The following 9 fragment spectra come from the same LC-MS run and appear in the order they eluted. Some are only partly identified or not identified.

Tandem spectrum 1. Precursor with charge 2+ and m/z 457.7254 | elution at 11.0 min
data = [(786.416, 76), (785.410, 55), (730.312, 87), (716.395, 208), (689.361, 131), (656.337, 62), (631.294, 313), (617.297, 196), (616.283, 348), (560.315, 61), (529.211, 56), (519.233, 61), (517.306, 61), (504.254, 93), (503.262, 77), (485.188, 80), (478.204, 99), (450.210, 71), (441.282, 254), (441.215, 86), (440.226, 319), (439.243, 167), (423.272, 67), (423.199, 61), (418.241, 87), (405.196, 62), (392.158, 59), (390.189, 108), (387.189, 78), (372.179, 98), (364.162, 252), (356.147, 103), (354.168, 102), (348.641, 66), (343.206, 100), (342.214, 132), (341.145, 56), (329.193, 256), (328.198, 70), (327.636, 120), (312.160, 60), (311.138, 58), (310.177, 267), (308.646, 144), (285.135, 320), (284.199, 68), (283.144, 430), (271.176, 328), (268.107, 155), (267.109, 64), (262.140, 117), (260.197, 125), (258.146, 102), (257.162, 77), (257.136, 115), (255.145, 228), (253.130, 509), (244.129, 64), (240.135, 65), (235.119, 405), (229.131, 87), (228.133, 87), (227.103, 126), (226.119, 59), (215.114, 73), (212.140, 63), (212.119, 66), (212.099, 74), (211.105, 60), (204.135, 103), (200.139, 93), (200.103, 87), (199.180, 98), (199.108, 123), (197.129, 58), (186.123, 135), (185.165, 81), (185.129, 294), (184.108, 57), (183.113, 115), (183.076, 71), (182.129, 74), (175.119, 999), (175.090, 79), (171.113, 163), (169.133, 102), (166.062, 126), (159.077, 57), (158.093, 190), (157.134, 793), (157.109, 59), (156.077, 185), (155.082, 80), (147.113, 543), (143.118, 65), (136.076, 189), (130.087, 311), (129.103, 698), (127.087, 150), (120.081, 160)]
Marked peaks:
ion	m/z
a2	157.13
y2	253.13
y2-18	235.12
y5	616.28
a3	271.18
b2	185.13
y1	156.08
y5^2+	308.65
y3	390.19
y3-18	372.18
y4	519.23
Assignment: ALNPEHPH [0.85]
Mods: none
Theoretical neutral mass: 913.4406 Da
Explained intensity: 21%
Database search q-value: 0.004

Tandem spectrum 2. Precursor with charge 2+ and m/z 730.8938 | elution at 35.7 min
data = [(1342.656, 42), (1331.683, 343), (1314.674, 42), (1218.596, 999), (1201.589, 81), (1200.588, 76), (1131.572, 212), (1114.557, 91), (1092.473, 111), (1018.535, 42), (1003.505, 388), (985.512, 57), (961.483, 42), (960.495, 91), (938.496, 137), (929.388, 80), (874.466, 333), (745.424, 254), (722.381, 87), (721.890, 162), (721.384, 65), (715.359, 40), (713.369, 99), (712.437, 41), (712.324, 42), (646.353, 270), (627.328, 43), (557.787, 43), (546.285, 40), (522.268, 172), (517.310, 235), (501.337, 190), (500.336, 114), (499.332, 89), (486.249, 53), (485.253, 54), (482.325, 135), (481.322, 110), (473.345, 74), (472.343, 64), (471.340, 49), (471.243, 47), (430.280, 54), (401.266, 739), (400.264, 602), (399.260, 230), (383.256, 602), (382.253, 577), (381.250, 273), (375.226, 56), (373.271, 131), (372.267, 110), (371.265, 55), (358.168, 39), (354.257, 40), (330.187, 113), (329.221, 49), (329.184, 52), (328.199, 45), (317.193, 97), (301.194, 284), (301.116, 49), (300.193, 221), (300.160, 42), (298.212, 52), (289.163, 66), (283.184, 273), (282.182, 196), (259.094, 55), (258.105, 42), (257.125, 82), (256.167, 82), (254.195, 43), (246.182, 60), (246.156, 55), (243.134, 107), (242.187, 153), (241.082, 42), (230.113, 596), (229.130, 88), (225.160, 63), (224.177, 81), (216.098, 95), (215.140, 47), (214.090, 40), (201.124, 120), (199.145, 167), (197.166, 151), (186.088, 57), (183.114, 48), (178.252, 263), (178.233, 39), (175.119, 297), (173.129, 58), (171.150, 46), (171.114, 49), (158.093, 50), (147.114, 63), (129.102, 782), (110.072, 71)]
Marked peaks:
ion	m/z
y11	1218.60
y9	1003.51
y12	1331.68
y8	874.47
y1	175.12
y6	646.35
y7	745.42
y5	517.31
y10	1131.57
precursor-18^2+ isotope	721.89
b2	242.19
y3	317.19
y2-17	229.13
int. IAA	256.17
b2-18	224.18
y11-17	1201.59
y11-18	1200.59
precursor-18^2+	721.38
b2-17	225.16
y2	246.16
y4	430.28
int. LSQ	329.18
y1-17	158.09
b3	329.22
y12-17	1314.67
b6	715.36
Assignment: KLSQEEVESIAAR at M+1 [0.99]
Mods: none
Theoretical neutral mass: 1458.7678 Da
Explained intensity: 31%
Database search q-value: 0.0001

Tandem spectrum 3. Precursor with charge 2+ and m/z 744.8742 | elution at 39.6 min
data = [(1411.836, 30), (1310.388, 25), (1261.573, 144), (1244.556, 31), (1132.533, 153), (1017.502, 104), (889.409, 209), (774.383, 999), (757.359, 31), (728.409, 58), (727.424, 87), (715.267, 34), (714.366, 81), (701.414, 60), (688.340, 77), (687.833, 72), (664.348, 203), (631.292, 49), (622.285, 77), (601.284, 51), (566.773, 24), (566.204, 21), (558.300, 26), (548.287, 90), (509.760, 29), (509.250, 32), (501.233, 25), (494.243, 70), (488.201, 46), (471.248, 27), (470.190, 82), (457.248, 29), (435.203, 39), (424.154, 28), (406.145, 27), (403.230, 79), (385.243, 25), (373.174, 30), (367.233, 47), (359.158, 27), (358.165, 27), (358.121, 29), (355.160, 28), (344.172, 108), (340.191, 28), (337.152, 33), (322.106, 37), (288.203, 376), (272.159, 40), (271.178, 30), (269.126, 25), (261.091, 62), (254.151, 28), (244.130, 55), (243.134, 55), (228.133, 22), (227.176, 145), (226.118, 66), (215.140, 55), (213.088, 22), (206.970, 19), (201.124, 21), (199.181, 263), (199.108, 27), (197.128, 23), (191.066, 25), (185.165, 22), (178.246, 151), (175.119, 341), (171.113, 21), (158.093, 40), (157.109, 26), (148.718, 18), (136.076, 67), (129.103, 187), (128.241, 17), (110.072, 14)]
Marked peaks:
ion	m/z
y6	774.38
y1	175.12
a2	199.18
y7	889.41
y9	1132.53
b2	227.18
y10	1261.57
y8	1017.50
y4	548.29
b6	714.37
y10-18^2+	622.29
y11^2+ isotope	688.34
y11^2+	687.83
int. ME	261.09
int. LE-28	215.14
int. DK	244.13
int. LE	243.13
y10^2+	631.29
int. EDKD	488.20
y1-17	158.09
y3	435.20
y8^2+	509.25
y10-17	1244.56
y6-17	757.36
int. EDK	373.17
int. EDK-18	355.16
b4	471.25
int. DKD	359.16
y1-18	157.11
y9^2+	566.77
int. DP	213.09
Assignment: ILEDKDPELMER at M+1 [0.99]
Mods: none
Theoretical neutral mass: 1486.7337 Da
Explained intensity: 58%
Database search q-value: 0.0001

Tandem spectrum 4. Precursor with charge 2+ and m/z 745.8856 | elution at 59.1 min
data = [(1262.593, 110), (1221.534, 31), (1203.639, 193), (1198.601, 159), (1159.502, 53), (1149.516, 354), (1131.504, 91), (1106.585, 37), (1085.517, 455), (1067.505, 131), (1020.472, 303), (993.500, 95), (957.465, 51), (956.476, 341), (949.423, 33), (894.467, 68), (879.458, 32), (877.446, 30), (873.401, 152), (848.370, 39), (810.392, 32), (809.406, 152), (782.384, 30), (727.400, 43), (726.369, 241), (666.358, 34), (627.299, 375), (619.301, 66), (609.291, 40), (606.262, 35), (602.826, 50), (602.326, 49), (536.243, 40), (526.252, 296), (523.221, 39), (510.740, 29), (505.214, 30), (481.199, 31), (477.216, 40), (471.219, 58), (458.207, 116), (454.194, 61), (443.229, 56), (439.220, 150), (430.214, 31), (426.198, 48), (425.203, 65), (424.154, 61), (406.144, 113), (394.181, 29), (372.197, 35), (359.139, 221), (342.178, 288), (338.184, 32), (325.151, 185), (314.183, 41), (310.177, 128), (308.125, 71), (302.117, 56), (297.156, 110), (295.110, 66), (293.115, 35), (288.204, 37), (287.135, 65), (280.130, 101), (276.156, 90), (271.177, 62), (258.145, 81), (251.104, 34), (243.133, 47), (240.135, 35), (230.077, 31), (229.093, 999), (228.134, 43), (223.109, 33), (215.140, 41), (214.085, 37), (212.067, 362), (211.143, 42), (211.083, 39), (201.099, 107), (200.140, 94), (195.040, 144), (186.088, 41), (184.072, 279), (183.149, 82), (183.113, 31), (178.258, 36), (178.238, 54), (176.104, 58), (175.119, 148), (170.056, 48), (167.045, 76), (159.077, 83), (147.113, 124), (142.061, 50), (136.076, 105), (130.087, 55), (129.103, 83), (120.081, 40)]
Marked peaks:
ion	m/z
y10	1203.64
y2	310.18
y1	147.11
imm. Y	136.08
y8	993.50
y1-18	129.10
b2	159.08
b3	287.14
y3	425.20
y1-17	130.09
y10^2+ isotope	602.83
y10^2+	602.33
y9	1106.59
y11^2+	666.36
y7	879.46
Assignment: TGQPLNNNLLDYK at M+1 [0.90]
Mods: none
Theoretical neutral mass: 1488.7573 Da
Explained intensity: 12%
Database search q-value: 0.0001
Protein match: Xanthine dehydrogenase, molybdenum binding subunit apoprotein (Moth_1960, Q2RH31)

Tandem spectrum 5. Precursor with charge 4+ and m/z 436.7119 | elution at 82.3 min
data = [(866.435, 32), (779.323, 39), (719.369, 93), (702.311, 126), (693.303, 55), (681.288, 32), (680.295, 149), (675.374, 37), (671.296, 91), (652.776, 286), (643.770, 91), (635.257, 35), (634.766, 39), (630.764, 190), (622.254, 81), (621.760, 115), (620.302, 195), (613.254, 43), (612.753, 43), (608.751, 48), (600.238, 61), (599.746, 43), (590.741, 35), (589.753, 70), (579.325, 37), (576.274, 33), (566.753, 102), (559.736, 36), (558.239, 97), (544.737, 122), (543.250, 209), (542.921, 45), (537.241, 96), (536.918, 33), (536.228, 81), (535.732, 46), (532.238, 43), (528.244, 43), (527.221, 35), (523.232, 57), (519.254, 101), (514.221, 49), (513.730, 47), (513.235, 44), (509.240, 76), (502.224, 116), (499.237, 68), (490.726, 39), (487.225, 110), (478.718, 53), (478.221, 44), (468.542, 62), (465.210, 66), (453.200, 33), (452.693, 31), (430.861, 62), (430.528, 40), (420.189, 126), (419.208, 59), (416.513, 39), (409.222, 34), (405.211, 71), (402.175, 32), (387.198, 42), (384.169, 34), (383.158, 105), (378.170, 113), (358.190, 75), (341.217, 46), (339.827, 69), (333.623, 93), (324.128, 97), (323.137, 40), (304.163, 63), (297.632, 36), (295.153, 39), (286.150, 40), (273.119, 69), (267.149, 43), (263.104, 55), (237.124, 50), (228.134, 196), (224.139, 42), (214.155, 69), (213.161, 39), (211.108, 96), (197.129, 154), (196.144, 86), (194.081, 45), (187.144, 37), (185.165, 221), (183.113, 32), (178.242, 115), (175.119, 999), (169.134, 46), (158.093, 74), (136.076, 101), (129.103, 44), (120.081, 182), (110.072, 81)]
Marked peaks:
ion	m/z
y1	175.12
y11^2+	652.78
b2	228.13
y5	620.30
imm. F	120.08
y12^2+	702.31
y4-17	502.22
y9^2+	566.75
y4	519.25
y9-17^2+	558.24
b2-17	211.11
y6	719.37
y11-18^2+	643.77
y1-17	158.09
y3	405.21
y2	304.16
y12-18^2+	693.30
b3	341.22
y3-18	387.20
y2-18	286.15
y7	866.44
Assignment: VQLVGDDLFVTNTER with a calcium ion in place of two protons (+37.947 Da) (unlocalised) [0.90]

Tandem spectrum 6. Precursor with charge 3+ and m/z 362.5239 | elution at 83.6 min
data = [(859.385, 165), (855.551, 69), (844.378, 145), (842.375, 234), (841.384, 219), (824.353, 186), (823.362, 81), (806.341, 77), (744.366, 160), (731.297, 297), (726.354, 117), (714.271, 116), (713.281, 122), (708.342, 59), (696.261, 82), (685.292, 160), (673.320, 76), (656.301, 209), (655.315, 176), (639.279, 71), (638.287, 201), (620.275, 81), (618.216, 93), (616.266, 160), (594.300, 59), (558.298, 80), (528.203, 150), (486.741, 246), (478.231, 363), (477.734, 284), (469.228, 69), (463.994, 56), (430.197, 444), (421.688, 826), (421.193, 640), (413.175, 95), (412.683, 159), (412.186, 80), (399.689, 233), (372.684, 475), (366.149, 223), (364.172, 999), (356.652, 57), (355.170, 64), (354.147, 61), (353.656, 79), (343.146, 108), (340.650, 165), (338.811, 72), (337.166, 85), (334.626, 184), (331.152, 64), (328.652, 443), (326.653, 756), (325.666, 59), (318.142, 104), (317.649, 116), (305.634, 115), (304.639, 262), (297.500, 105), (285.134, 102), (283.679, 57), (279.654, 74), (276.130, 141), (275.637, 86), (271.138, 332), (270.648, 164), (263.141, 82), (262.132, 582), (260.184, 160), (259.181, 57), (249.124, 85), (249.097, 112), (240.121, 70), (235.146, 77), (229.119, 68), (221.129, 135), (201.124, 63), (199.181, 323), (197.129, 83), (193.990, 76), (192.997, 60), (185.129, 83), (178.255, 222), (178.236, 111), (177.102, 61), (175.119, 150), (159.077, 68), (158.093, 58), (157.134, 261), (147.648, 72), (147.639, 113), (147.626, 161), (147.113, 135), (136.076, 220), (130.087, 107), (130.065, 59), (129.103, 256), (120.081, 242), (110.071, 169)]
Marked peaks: no assignments
Assignment: unassigned

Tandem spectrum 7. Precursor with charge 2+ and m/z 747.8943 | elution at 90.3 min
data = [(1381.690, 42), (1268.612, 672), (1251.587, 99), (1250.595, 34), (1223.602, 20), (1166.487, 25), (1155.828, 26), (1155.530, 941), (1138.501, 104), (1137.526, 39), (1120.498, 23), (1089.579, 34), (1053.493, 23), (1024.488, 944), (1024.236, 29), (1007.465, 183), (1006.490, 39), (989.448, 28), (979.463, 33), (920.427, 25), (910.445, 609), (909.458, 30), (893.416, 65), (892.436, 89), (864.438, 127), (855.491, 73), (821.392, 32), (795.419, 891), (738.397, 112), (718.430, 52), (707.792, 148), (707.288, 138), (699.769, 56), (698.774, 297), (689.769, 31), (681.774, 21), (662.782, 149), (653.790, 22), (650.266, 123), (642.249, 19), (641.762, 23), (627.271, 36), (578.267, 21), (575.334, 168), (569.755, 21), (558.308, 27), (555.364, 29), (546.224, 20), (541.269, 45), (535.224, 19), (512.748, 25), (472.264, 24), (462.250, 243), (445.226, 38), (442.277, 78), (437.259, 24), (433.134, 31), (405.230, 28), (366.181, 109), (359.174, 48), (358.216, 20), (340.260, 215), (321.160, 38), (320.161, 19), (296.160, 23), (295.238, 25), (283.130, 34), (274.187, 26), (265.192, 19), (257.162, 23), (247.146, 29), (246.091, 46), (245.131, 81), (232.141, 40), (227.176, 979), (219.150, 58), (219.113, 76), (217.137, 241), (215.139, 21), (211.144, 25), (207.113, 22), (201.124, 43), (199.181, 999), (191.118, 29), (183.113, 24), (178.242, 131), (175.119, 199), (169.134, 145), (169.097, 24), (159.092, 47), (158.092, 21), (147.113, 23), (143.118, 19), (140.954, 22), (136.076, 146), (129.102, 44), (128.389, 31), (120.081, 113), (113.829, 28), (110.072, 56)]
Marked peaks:
ion	m/z
a2	199.18
b2	227.18
y9	1024.49
y10	1155.53
y7	795.42
y11	1268.61
y8	910.45
y4	462.25
int. IM-28	217.14
b3	340.26
y1	175.12
y9-17	1007.47
y5	575.33
imm. Y	136.08
y6	738.40
y10-17	1138.50
y11-17	1251.59
int. IM	245.13
y8-17	893.42
int. IMN	359.17
int. MN	246.09
y12	1381.69
y4-17	445.23
y3	405.23
y5-17	558.31
y2	274.19
y9^2+	512.75
y2-17	257.16
y10^2+	578.27
y10-17^2+	569.76
y1-17	158.09
int. IIM	358.22
Assignment: IIIMNN[Deamidated]GYLGMVR [0.99]
Mods: deamidation on N6
Theoretical neutral mass: 1493.7734 Da
Explained intensity: 71%
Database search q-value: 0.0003

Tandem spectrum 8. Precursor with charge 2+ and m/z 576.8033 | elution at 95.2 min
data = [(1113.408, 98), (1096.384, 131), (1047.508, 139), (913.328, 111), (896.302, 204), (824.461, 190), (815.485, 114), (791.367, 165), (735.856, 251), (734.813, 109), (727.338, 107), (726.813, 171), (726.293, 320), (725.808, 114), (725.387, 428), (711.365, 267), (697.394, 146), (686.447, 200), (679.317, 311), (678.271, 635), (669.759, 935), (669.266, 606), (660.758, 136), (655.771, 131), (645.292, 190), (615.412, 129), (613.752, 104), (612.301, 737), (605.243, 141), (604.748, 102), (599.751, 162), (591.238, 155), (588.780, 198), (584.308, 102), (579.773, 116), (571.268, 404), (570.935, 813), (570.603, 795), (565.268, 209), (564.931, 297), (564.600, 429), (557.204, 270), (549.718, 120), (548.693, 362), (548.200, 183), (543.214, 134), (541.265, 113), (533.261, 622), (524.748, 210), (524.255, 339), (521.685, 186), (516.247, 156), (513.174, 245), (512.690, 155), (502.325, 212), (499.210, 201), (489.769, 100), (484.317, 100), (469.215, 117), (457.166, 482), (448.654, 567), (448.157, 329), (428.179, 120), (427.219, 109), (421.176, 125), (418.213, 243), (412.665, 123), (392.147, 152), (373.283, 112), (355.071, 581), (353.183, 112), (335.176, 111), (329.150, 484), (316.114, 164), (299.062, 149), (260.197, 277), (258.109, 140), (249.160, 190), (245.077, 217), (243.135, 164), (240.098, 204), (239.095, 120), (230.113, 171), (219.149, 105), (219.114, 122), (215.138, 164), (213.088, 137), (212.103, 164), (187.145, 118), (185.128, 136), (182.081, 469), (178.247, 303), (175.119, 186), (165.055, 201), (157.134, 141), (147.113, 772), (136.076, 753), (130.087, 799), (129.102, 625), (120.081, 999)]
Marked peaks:
ion	m/z
imm. F	120.08
imm. Y	136.08
b6	612.30
y2	329.15
y1	182.08
b7	725.39
b8	824.46
a7	697.39
b5	541.27
a6	584.31
Assignment: IPDSQAIVFY [0.75]

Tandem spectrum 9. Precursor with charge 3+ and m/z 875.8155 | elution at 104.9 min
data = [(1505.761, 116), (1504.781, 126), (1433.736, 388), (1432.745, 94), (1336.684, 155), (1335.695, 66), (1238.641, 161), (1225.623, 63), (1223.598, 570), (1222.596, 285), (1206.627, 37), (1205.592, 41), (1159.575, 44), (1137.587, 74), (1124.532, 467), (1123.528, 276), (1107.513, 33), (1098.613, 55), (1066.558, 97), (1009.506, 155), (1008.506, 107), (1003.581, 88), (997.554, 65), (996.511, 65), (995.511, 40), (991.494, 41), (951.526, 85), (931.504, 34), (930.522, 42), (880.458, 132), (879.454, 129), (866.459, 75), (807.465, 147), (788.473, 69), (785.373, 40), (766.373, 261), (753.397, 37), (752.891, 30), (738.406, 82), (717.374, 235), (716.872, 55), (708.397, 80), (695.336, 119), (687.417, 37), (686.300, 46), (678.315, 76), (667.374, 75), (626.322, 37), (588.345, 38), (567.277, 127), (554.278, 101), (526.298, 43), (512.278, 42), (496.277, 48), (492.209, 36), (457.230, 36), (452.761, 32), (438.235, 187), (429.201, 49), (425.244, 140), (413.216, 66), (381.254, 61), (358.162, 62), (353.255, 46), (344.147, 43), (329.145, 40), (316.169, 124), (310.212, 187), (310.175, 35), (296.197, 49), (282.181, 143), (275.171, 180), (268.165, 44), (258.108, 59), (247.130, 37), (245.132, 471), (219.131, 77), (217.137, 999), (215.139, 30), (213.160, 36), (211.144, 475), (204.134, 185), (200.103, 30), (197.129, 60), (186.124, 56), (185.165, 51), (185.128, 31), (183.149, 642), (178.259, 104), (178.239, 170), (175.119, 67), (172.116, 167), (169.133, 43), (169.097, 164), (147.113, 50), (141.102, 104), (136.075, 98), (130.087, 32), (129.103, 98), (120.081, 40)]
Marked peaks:
ion	m/z
y14-18	1433.74
y14-18^2+	717.37
b3	310.21
y12	1238.64
b8	807.47
y15-18	1504.78
y15-17	1505.76
imm. Y	136.08
y10	1066.56
b10	1003.58
y9	951.53
b7	708.40
y11	1137.59
y8	788.47
y1	175.12
b2	197.13
a2	169.13
b5	512.28
y6	588.35
y7	687.42
y15-17^2+	753.40
y15-18^2+	752.89
Assignment: VPLSDPVVPVVANVTADYTVTAAAVR at M+1 [0.95]
Mods: none
Theoretical neutral mass: 2623.4221 Da
Explained intensity: 19%
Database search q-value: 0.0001

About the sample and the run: Taxon: Moorella thermoacetica ATCC 39073. Recorded for this sample: strain: ATCC 39073. Proteolysis: trypsin. Spectra from Orbitrap Fusion Lumos, fragmentation method HCD.